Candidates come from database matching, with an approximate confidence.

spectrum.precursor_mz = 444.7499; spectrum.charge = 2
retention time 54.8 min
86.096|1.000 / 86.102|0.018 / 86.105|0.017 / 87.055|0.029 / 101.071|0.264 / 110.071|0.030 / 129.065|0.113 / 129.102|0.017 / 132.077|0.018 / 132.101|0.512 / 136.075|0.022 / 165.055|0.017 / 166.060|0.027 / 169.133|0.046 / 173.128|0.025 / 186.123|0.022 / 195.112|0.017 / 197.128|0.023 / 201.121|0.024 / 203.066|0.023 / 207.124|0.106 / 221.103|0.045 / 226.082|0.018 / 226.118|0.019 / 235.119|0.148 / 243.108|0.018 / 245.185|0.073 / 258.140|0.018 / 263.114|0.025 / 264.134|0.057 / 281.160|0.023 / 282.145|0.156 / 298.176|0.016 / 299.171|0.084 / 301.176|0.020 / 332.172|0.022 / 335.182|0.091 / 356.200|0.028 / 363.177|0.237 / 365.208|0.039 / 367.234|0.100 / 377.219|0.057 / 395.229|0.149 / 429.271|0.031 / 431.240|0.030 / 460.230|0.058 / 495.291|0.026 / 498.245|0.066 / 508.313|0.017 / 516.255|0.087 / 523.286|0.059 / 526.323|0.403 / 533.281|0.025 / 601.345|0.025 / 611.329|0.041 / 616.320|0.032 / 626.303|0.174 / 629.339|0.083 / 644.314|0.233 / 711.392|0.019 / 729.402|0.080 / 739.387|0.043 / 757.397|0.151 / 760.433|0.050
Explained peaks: y1 = 132.101; y2 = 245.185; y4 = 429.271; y5 = 526.323; y7 = 760.433; b2 = 129.065; b3 = 226.118; b4 = 363.177; b5 = 460.230; b7 = 644.314; b8 = 757.397; y5-H2O = 508.313; b7-H2O = 626.303; b8-H2O = 739.387; a2 = 101.071; a4 = 335.182; a7 = 616.320; a8 = 729.402; int. PP = 195.112; int. PH-CO = 207.124; int. PH = 235.119; int. PPS-H2O = 264.134; int. PPS = 282.145; int. PSL = 298.176; int. PHP = 332.172; int. PPSL = 395.229; int. PHPPS = 516.255; int. PHPPSL = 629.339; immonium L/I = 86.096; immonium H = 110.071
Proposed peptide: GAPHPPSLL
Assignment confidence: confident
Mods: none; Explained intensity: 80%; Backbone bonds with an ion: 6 of 8; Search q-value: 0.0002; Observed mass: 887.485 Da; Cleavage: one end was not made by the enzyme

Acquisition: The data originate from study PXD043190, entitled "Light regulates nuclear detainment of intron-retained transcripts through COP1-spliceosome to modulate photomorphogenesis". This sample is of Arabidopsis thaliana origin. Sample conditions: genotype: DCS2 overexpression (YFP tag); treatment: immunoprecipitation bait DCS2 (YFP tag). Peptides were produced with trypsin as the protease. MS instrument: Orbitrap Fusion | fragmentation: HCD.